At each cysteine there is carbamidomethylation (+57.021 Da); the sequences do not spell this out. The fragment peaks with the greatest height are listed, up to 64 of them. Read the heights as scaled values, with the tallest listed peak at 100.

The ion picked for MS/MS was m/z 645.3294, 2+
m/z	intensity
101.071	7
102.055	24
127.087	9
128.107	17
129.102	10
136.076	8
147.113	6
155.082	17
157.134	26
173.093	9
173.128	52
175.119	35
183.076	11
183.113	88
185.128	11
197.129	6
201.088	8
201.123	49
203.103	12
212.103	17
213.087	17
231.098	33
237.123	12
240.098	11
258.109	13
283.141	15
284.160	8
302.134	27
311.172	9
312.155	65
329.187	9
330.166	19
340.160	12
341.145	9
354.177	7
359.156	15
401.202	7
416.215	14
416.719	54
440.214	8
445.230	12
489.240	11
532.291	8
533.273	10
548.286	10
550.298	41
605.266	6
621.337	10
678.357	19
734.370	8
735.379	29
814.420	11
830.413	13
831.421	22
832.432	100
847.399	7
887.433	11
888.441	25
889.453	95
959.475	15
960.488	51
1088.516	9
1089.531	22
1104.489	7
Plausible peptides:
- VTEAGPGGAP(ox)VYR, low, 60%
Explained peaks: 102.055: imm E, 127.087: int GP-CO, 136.076: imm Y, 155.082: int GP, 173.093: int EA-CO, 173.128: a2, 175.119: y1, 183.076: int EA-H2O, 183.113: b2-H2O, 201.088: int EA, 201.123: b2, 203.103: int TE-CO, 212.103: int GPG, 213.087: int TE-H2O, 231.098: int TE, 240.098: int EAG-H2O, 258.109: int EAG, 283.141: int AGPG, 284.160: int AP(ox)V, 302.134: int TEA, 312.155: b3-H2O, 330.166: b3, 359.156: int TEAG, 401.202: b4, 416.719: y8^2, 440.214: b5-H2O, 445.230: y9^2, 532.291: y4-H2O, 533.273: y4-NH3, 550.298: y4, 621.337: y5, 678.357: y6, 735.379: y7, 832.432: y8, 889.453: y9, 960.488: y10, 1089.531: y11

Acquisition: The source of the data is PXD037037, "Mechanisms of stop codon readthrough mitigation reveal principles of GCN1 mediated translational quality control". Organisms in this study: Caenorhabditis elegans and Homo sapiens. The enzyme used for digestion was trypsin. Instrument: Q Exactive HF, HCD.